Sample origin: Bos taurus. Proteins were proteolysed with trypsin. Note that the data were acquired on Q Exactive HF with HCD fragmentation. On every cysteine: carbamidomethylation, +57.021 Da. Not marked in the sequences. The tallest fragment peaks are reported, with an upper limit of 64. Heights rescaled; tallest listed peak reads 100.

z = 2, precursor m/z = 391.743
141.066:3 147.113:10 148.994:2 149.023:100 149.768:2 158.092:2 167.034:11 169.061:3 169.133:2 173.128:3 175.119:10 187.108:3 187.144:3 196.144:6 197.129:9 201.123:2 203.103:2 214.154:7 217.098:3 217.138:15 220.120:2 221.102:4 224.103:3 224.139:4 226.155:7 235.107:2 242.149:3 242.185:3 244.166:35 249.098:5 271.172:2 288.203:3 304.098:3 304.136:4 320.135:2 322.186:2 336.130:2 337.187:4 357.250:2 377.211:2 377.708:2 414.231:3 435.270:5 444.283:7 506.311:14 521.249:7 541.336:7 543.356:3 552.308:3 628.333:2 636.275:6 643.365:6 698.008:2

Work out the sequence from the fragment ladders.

A neutral mass of 781.471 Da follows from the precursor at m/z 391.743 with charge 2+.

With water plus a proton (19.018) as the starting point, the y ladder from the C-terminus reads:
y1 147.113: +128.095 = K
y2 244.166: +97.053 = P
y3 357.250: +113.084 = L/I
y4 444.283: +87.033 = S
y5 541.336: +97.053 = P
Last y ion to whole peptide (MH+): 241.14 = possibly L/I + Q

Sequence with mass gaps: {241.14}PSLPK. Leu and Ile weigh the same, so both are written L.

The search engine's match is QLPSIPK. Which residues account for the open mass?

QL weighs 241.143, for the gap of 241.14.
Peptide mass: 781.470 Da (calculated).

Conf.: 99%
Explained peaks:
mz,ion
244.166,y2
147.113,y1
226.155,y2-H2O
541.336,y5
444.283,y4
214.154,a2
224.139,b2-H2O
242.149,b2
271.172,y5++
357.250,y3